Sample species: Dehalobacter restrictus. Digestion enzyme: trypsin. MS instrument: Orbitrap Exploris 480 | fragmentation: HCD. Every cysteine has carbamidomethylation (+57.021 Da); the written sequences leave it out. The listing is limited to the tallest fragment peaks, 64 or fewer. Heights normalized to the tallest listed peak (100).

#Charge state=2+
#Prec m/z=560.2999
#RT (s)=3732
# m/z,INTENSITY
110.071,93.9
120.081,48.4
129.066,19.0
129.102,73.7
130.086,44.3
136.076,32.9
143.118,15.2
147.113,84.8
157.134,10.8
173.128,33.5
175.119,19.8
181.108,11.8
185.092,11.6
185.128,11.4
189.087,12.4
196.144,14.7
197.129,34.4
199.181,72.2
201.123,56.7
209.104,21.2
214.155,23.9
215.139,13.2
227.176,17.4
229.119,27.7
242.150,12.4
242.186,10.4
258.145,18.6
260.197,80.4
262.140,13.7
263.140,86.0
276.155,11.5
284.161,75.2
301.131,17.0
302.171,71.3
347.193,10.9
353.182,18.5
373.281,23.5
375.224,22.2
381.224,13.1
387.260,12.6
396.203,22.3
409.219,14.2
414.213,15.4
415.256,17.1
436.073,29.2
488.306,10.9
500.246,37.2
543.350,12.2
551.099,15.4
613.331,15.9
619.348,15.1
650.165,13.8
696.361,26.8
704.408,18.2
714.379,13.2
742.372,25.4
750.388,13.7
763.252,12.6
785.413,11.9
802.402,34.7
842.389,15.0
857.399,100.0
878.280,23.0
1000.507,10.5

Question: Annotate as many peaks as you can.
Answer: 147.11 y1 +K; 260.20 y2 +L; 375.22 y3 +D; 488.31 y4 +I; 619.35 y5 +M; 750.39 y6 +M; 242.15 b2 +QI; 129.10 y1-H2O; 130.09 y1-NH3; 242.19 y2-H2O; 353.18 b3-NH3; 842.39 b7-H2O; 214.16 a2

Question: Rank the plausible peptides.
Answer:
1) QIQMMIDLK, 0.99

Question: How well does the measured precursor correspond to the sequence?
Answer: The calculated m/z comes out at 560.2987, for an error of +2.2 ppm.

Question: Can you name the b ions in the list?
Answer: b2.